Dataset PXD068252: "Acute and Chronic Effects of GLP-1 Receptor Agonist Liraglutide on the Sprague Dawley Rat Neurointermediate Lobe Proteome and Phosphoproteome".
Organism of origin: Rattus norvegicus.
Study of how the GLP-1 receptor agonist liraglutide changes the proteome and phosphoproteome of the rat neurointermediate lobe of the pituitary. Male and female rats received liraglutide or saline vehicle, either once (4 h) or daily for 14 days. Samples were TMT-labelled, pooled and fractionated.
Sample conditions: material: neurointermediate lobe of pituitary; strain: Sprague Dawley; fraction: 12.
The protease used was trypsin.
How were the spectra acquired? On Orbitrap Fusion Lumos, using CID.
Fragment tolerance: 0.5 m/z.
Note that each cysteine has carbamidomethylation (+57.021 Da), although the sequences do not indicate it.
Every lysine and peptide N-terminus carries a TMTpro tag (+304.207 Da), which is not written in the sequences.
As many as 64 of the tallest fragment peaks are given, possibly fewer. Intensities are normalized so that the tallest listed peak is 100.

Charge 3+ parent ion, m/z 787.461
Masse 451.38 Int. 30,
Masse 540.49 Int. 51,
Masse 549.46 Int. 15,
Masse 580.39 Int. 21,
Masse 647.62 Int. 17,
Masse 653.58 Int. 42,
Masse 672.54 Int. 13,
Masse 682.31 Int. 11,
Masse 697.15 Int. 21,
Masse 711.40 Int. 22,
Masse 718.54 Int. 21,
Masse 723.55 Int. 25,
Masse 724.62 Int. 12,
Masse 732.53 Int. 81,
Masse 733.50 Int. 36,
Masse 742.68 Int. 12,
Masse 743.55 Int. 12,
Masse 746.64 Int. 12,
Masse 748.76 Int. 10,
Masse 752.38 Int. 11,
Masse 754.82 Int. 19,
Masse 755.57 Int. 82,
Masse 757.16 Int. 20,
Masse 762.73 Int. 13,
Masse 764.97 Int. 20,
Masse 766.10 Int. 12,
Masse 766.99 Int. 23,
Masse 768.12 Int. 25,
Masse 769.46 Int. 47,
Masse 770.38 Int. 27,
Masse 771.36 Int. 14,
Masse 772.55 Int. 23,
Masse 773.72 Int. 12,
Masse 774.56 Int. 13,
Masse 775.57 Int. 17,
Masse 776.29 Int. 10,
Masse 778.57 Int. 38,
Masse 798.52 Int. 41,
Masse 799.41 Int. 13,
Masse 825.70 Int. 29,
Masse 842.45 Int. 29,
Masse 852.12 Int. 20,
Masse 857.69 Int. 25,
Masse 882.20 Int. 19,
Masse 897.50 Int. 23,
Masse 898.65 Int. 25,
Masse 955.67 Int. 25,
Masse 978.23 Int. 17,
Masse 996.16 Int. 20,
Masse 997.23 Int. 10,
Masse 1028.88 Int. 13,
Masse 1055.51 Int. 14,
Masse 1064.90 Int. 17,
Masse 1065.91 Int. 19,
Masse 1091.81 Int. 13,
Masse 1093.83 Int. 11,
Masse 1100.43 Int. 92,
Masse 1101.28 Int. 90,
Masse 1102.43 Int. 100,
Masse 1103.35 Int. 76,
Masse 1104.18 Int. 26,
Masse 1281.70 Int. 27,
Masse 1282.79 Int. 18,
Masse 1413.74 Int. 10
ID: TLQKPESAVSMEK (confidence 99%)
Chemical formula: C85[13C]21H181N19[15N]6O31S; Calculated mass: 2359.3603 Da; Intensity explained: 33%
Annotation:
m/z 451.38: y(1) +K
m/z 580.39: y(2) +E
m/z 711.40: y(3) +M
m/z 798.52: y(4) +S
m/z 897.50: y(5) +V
m/z 1055.51: y(7) +SA
m/z 1281.70: y(9) +PE
m/z 857.69: y(10)(2+) +K
m/z 978.23: y(12)(2+) +LQ
m/z 647.62: b(3) +TLQ
m/z 540.49: b(4)(2+) +K
m/z 653.58: b(6)(2+) +PE
m/z 697.15: b(7)(2+) +S
m/z 732.53: b(8)(2+) +A
m/z 825.70: b(10)(2+) +VS
m/z 955.67: b(12)(2+) +ME
m/z 723.55: b(8)-18(2+)
m/z 882.20: b(11)-18(2+)
m/z 799.41: y(4) M+1
m/z 1282.79: y(9) M+1